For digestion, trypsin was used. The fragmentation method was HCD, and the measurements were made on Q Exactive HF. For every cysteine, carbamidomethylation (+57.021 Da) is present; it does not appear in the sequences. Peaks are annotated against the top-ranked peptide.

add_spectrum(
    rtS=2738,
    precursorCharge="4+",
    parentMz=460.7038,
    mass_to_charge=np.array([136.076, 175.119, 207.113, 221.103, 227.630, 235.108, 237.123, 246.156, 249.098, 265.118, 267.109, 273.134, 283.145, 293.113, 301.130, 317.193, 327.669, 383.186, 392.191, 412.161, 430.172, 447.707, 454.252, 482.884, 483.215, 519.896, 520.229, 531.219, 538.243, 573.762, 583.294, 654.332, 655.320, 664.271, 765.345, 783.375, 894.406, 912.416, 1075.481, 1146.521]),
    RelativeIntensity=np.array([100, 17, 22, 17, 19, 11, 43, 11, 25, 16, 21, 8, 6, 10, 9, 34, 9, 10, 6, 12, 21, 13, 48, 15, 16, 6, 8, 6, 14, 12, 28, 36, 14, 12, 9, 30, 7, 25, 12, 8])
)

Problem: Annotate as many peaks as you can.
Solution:
y1 +R 175.12
y2 +A 246.16
y3 +A 317.19
y4 +H 454.25
y4^2 227.63
y5 +E 583.29
y6 +A 654.33
y6^2 327.67
y7 +E 783.38
y7^2 392.19
y8 +E 912.42
y9 +Y 1075.48
y9^2 538.24
y10 +A 1146.52
y10^2 573.76
y12^3 +HY 482.88
b2 +TY 265.12
b4 +EH 531.22
y5-H2O^2 283.15
y7-H2O^2 383.19
y8-H2O 894.41
y8-H2O^2 447.71
a2 237.12
int. YA-CO 207.11
int. YA 235.11
int. EH-H2O 249.10
int. EH 267.11
int. HY-CO 273.13
int. YE 293.11
int. HY 301.13
int. YEH-H2O 412.16
int. YEH 430.17
immonium Y 136.08
y12^3 isotope 483.22

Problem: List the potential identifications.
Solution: TYEHYAYEEAEHAAR (secure, 99%)

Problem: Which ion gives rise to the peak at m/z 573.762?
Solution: m/z 573.762 is y10^2: the last 10 residues (AYEEAEHAAR), charge 2+.

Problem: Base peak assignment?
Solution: m/z 136.076, ion immonium Y, the immonium ion of tyrosine.

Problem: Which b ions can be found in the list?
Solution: b2 and b4.

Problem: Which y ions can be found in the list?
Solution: y1, y2, y3, y4, y5, y6, y7, y8, y9, y10 and y12.